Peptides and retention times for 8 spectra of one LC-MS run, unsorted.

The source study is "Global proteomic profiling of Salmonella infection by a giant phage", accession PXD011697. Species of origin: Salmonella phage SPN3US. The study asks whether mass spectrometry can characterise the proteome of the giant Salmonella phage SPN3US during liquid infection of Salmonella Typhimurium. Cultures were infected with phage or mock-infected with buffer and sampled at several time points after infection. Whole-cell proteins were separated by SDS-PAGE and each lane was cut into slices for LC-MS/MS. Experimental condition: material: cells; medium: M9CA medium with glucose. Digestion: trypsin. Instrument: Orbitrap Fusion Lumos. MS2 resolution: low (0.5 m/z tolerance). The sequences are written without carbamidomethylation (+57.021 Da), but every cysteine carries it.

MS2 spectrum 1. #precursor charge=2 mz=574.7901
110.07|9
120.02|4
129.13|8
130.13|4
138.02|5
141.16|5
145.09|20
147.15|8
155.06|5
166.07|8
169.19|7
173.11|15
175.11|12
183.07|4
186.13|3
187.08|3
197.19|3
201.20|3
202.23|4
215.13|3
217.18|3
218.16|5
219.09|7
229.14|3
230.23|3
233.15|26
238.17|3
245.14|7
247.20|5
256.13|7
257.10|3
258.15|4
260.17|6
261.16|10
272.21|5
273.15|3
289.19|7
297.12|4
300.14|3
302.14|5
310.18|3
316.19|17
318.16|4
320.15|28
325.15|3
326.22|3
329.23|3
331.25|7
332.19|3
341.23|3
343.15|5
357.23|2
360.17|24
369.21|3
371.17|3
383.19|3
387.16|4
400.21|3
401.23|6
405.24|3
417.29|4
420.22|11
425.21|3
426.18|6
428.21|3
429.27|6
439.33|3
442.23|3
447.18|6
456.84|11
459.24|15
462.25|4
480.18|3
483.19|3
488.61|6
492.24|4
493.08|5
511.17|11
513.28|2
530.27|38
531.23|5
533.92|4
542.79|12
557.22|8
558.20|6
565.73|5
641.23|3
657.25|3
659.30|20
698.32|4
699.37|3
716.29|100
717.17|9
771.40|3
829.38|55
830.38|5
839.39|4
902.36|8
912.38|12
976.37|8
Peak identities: y1 +R at 175.11, y2 +N at 289.19, y3 +A at 360.17, y4 +V at 459.24, y5 +A at 530.27, y6 +E at 659.30, y7 +G at 716.29, y8 +L at 829.38, y9 +M[Oxidation] at 976.37, b2 +TA at 173.11, b3 +M[Oxidation] at 320.15, y3-NH3 at 343.15, y4-NH3 at 442.23, y5-NH3 at 513.28, y7-H2O at 698.32, b2-H2O at 155.06, b3-H2O at 302.14, b8-H2O at 771.40, a2 at 145.09, a4 at 405.24, y5 M+1 at 531.23, y7 M+1 at 717.17, y8 M+1 at 830.38
Proposed sequence: TAM[Oxidation]LGEAVANR
Confidence: high
RT (min): 35.8

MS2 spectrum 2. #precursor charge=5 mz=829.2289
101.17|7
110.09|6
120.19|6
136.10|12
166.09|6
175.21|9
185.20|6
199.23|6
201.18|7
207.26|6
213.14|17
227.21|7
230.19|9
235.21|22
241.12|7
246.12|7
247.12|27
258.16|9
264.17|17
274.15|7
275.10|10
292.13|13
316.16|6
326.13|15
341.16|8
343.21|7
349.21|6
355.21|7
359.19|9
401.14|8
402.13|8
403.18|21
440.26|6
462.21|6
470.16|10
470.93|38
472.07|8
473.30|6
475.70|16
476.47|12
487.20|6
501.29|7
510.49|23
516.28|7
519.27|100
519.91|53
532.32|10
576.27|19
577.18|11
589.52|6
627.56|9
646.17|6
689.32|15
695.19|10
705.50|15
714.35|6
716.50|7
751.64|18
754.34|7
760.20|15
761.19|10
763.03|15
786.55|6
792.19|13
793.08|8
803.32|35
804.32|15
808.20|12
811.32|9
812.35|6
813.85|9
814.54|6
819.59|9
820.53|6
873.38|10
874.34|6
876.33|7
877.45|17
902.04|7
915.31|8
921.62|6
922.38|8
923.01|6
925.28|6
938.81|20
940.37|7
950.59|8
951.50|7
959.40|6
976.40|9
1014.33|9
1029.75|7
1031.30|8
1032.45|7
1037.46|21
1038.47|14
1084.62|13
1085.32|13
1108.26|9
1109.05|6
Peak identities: y1 +R at 175.21, y4 +ACL at 519.27, y5 +G at 576.27, y6 +L at 689.32, y7 +N at 803.32, y8 +H at 940.37, y8++ at 470.93, y9 +P at 1037.46, y13++ at 705.50, y14++ +D at 763.03, y15++ +L at 819.59, y26+++ at 976.40, b2 +QY at 292.13, y8-H2O at 922.38, b2-H2O at 274.15, b5-NH3 at 646.17, b6-H2O at 760.20, b7-H2O at 873.38, a2 at 264.17, b2-NH3 or b4++ at 275.10, imm H at 110.09, imm Y at 136.10, y7 M+1 at 804.32, y9 M+1 at 1038.47
Proposed sequence: QYQENDLPDLIALHDRPFLLILDGVTDPHNLGACLR
Confidence: high
RT (min): 115.7

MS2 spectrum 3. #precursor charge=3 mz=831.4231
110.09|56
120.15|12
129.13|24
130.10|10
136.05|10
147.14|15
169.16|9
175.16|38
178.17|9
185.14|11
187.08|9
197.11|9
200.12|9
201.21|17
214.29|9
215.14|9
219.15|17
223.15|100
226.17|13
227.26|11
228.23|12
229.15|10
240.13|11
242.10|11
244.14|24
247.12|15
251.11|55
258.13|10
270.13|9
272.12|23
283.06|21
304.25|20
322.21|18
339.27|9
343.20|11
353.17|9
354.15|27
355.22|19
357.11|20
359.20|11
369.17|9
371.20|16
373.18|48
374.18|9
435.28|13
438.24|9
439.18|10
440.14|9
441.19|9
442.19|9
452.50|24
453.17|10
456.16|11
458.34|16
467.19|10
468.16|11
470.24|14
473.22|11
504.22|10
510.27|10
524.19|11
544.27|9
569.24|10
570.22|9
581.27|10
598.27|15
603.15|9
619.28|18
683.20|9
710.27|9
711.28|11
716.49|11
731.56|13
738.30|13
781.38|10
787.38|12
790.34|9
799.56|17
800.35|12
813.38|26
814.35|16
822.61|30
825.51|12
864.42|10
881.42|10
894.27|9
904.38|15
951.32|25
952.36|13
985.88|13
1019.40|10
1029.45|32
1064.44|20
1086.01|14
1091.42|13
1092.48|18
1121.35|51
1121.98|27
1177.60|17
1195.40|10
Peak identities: y1 +R at 175.16, y5 at 619.28, y7 +ER at 904.38, y8 +D at 1019.40, y12++ at 731.56, y14++ +EH at 864.42, y18++ at 1029.45, y19++ +L at 1086.01, y20++ +A at 1121.35, b2 +HI at 251.11, b3 +A at 322.21, b4 +L at 435.28, y2-H2O at 244.14, a2 at 223.15, b5-H2O or y4-H2O at 504.22, y17++ or b18++ at 985.88, imm H at 110.09, imm F at 120.15
Proposed sequence: HIALSGGEEHIITDDERPFISR
Confidence: high
RT (min): 64.1

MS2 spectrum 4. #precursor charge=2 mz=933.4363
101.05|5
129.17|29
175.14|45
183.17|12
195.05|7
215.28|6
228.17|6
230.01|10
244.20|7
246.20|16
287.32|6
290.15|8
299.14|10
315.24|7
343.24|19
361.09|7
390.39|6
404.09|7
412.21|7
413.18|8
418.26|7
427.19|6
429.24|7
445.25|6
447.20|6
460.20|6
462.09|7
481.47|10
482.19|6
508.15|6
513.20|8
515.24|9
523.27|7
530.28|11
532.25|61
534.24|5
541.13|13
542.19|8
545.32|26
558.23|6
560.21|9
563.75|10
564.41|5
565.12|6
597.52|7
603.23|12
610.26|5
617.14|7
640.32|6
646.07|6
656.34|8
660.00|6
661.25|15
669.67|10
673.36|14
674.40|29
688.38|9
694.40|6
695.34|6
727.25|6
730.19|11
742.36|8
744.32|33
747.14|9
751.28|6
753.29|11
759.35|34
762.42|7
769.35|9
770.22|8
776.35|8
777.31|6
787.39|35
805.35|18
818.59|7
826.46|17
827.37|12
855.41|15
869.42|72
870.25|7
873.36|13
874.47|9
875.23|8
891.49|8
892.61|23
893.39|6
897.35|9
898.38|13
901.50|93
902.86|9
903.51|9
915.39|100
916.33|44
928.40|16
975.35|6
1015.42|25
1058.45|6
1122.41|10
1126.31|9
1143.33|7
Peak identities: y1 +R at 175.14, y2 +D at 290.15, y3 +N at 404.09, y4 +K at 532.25, y6 +PD at 744.32, y7 +M[Oxidation] at 891.49, y13++ at 762.42, y15++ +VD at 869.42, b2 +KV at 228.17, b3 +D at 343.24, b5 +SQ at 558.23, b7 +TQ at 787.39, b10 +STM[Oxidation] at 1122.41, y4-NH3 at 515.24, y6-NH3 at 727.25, y7-H2O at 873.36, b4-H2O at 412.21, b4-NH3 at 413.18, b7-H2O at 769.35, a1 at 101.05, a3 at 315.24, a5 at 530.28, a7 at 759.35
Proposed sequence: KVDSQTQSTM[Oxidation]PDKNDR
Confidence: high
RT (min): 27.7

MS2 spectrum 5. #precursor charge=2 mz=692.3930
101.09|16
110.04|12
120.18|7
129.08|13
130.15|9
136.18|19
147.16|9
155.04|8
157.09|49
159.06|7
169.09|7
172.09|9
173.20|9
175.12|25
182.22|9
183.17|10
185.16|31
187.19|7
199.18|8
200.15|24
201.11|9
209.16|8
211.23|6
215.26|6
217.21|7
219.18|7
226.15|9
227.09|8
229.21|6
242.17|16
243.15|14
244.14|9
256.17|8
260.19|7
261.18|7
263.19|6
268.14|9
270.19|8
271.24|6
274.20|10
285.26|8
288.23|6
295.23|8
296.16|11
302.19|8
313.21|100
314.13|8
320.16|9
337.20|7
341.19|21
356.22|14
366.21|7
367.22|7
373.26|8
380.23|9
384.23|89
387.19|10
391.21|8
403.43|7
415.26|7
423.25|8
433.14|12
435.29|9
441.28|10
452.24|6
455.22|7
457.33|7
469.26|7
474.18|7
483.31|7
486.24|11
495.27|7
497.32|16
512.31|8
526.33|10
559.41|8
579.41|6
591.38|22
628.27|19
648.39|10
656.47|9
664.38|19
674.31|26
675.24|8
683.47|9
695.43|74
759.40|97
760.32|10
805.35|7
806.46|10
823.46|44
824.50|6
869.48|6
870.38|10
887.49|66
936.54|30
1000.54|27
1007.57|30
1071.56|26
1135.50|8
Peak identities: y1 +R at 175.12, y2 +V at 274.20, y3 +I at 387.19, y6 +PQM[Oxidation] at 759.40, y6++ at 380.23, y7 +Q at 887.49, y8 +I at 1000.54, y9 +A at 1071.56, b2 +AI at 185.16, b3 +Q at 313.21, b4 +A at 384.23, b5 +I at 497.32, y2-H2O at 256.17, y7-H2O at 869.48, b3-H2O at 295.23, b3-NH3 at 296.16, b4-H2O at 366.21, b4-NH3 at 367.22, a2 at 157.09, a3 at 285.26, a4 at 356.22, a5 at 469.26, p-H2O++ at 683.47, y6 M+1 at 760.32
Proposed sequence: AIQAIQPQM[Oxidation]IVR
Confidence: high
RT (min): 59.1

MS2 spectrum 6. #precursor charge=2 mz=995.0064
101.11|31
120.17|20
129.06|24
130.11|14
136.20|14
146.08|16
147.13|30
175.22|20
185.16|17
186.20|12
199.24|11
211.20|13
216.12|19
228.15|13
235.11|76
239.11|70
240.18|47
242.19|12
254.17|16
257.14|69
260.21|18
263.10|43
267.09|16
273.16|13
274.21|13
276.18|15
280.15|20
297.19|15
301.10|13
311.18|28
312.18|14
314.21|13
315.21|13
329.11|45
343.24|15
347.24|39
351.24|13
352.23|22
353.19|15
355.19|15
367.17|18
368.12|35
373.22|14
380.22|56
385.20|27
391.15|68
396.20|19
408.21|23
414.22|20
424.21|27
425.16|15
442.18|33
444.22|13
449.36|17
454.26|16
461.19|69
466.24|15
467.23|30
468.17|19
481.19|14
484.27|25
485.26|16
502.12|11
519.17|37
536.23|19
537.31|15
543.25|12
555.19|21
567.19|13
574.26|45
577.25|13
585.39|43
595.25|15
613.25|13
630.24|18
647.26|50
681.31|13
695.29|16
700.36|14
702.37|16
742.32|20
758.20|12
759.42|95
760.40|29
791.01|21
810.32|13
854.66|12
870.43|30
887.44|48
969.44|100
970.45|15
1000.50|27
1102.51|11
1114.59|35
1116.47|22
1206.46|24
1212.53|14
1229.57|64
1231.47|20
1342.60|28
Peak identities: y1 +K at 147.13, y2 +L at 260.21, y3 +S at 347.24, y4 +N at 461.19, y5 +I at 574.26, y6 +Q at 702.37, y7 +G at 759.42, y8 +Q at 887.44, y9 +L at 1000.50, y10 +N at 1114.59, y11 +D at 1229.57, y12 +I at 1342.60, b2 +DF at 263.10, b3 +Q at 391.15, b4 +Q at 519.17, b5 +Q at 647.26, b9 at 1102.51, y1-H2O at 129.06, y2-H2O at 242.19, b3-H2O at 373.22, b4-NH3 at 502.12, b5-NH3 at 630.24, b6-H2O at 742.32, b10-H2O at 1212.53, a2 at 235.11, y4-NH3 or y8++ at 444.22, imm F at 120.17
Proposed sequence: DFQQQIDNLQGQINSLK
Confidence: high
RT (min): 89.7

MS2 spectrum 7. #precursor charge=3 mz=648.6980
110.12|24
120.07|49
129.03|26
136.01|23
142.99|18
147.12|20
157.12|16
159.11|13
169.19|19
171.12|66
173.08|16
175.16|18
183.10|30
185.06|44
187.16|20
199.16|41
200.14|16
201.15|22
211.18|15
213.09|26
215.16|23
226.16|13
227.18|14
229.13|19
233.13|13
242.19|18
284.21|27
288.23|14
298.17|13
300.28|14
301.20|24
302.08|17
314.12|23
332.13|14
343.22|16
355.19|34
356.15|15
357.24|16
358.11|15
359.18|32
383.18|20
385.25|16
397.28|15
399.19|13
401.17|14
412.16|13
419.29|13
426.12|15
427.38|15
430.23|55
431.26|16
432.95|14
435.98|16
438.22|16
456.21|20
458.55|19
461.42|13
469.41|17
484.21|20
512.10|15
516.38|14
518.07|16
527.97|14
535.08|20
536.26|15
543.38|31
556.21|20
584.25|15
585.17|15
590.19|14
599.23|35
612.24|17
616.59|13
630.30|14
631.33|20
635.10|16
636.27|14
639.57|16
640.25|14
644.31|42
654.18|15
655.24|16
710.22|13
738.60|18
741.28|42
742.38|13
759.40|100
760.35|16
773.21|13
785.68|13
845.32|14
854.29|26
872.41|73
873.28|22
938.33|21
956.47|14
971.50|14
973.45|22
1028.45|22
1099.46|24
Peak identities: y1 +R at 175.16, y2 +L at 288.23, y3 +A at 359.18, y4 +A at 430.23, y5 +I at 543.38, y6 +T at 644.31, y7 +D at 759.40, y8 +I at 872.41, y9 +V at 971.50, y10 +G at 1028.45, y11 +A at 1099.46, b2 +VV at 199.16, b3 +D at 314.12, b8 at 845.32, b10 +AG at 973.45, a2 at 171.12, imm F at 120.07, y4 M+1 at 431.26, y7 M+1 at 760.35, y8 M+1 at 873.28
Proposed sequence: VVDFSSPIAGVIDTIAALR
Confidence: high
RT (min): 127.9

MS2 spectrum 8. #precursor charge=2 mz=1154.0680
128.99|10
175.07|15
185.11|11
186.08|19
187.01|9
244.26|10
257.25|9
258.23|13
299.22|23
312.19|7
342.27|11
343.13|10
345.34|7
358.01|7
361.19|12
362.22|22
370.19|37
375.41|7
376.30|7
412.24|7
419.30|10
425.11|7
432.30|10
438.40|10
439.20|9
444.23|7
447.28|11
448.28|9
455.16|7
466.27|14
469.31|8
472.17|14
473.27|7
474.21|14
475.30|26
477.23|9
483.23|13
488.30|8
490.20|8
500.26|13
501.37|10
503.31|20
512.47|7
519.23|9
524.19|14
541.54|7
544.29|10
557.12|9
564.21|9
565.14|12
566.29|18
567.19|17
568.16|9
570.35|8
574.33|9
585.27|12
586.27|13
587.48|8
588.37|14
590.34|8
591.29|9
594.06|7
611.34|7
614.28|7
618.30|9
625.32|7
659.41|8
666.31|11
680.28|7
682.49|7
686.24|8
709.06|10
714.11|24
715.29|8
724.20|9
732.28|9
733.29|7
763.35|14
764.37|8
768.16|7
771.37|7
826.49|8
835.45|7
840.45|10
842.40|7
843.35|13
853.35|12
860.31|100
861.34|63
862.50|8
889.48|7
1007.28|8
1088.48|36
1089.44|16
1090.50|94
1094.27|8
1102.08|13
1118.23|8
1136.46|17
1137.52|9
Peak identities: y4 at 503.31, y5 +Y at 666.31, y6 +P at 763.35, y7 +P at 860.31, b2 +LA at 185.11, b3 +N at 299.22, b4 +A at 370.19, b5 +L at 483.23, b6 +Q at 611.34, y7-H2O at 842.40, y7-NH3 at 843.35, y20-H2O++ at 1088.48, b5-NH3 at 466.27, a4 at 342.27, y6 M+1 at 764.37, y7 M+1 at 861.34
Proposed sequence: LANALQNSGESQSFPPYNIEK
Confidence: high
RT (min): 64.5